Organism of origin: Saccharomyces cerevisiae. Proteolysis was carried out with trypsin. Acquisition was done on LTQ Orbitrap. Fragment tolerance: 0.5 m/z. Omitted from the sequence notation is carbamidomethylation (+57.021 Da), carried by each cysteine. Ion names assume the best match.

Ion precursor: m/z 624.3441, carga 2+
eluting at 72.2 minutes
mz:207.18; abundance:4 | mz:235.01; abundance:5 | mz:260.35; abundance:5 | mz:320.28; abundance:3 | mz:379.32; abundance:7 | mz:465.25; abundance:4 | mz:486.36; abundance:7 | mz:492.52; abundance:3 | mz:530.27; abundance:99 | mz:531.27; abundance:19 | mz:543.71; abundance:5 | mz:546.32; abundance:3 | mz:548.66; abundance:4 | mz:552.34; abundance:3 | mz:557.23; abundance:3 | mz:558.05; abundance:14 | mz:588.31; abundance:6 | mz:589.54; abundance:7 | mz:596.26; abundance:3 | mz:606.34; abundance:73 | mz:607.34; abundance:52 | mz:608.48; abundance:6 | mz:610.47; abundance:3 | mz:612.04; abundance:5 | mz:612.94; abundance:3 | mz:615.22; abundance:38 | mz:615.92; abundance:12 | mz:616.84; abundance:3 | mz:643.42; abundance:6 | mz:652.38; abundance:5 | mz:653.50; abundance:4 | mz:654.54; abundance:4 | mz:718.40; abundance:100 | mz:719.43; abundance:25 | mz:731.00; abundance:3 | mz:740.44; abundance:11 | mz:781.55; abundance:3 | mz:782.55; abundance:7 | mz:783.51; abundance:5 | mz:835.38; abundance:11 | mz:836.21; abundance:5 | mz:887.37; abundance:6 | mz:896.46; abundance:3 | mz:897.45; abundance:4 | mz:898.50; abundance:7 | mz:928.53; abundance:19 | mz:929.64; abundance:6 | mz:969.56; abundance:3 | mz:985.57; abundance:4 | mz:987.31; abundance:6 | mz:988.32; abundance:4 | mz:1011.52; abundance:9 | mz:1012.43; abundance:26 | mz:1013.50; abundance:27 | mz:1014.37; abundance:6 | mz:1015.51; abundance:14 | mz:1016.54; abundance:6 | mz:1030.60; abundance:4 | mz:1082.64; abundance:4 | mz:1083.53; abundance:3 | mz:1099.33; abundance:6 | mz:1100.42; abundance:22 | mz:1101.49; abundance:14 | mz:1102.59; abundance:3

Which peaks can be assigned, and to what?
530.27: y5; 643.42: y6; 887.37: y8; 718.40: b6; 928.53: b8; 985.57: b9; 558.05: b10 2+; 588.31: b5-NH3; 615.22: p-H2O 2+; 531.27: y5 iso1; 719.43: b6 iso1; 929.64: b8 iso1

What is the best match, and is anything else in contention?
ILK(+6)DEIPIGED - confident

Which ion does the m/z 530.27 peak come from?
mz=530.27; ion=y5; description=the last 5 residues (PIGED), charge 1+

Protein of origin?
Trafficking protein particle complex subunit BET3 (BET3, P36149), residues 183 to 193.

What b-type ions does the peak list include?
b6, b8, b9 and b10.